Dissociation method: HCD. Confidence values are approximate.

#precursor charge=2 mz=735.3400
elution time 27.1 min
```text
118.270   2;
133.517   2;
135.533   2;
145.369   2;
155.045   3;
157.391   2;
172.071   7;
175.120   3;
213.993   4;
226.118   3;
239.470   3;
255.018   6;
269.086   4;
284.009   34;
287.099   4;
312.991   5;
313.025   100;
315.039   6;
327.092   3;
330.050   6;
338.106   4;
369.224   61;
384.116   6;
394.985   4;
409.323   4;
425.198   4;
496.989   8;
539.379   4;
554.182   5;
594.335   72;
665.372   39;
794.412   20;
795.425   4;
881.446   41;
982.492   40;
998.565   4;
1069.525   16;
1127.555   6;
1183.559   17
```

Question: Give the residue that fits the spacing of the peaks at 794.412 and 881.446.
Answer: Spacing 87.034 -> serine (S), residue mass 87.032.

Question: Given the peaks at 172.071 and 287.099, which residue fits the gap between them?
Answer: The peaks are 115.028 apart, matching aspartate (D) with residue mass 115.027.

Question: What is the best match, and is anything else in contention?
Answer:
* NGDGGSTSEAPQPPR [strong]

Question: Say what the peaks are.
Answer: 175.120 is y1 | 369.224 is y3 | 594.335 is y5 | 665.372 is y6 | 794.412 is y7 | 881.446 is y8 | 982.492 is y9 | 1069.525 is y10 | 1183.559 is y12 | 172.071 is b2 | 287.099 is b3 | 155.045 is b2-NH3 | 269.086 is b3-H2O | 327.092 is b4-NH3 | 384.116 is b5-NH3 | 226.118 is int PQ

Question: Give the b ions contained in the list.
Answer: b2 and b3.

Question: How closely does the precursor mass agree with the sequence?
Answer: Theory gives m/z 735.3344; the error is then +7.6 ppm.